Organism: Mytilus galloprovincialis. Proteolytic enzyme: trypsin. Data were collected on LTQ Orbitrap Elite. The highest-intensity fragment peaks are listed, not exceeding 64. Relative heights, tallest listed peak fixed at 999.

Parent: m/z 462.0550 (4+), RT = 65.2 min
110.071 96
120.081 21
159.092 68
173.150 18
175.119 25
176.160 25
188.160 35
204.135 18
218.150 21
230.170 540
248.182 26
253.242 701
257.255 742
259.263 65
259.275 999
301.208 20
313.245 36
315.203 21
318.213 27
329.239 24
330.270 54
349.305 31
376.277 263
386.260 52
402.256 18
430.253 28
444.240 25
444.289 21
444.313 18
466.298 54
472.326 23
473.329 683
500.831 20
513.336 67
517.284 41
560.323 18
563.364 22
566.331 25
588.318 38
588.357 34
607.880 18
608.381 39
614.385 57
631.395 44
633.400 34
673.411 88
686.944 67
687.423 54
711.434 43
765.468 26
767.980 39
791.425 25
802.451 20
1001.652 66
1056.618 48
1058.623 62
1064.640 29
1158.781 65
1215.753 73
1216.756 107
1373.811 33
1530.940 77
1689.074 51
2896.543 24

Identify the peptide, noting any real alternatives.
- [+229.1629]-K[+229.1629]K[+229.1629]VDVDPK[+229.1629] | 0.99

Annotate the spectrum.
473.329 = y2, 230.170 = cleaved tag, 376.277 = y1, 686.944 = b6²⁺, 1158.781 = b4, 687.423 = y4, 588.357 = y3, 802.451 = y5

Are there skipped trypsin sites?
2, on the C-terminal side of K1 and K2.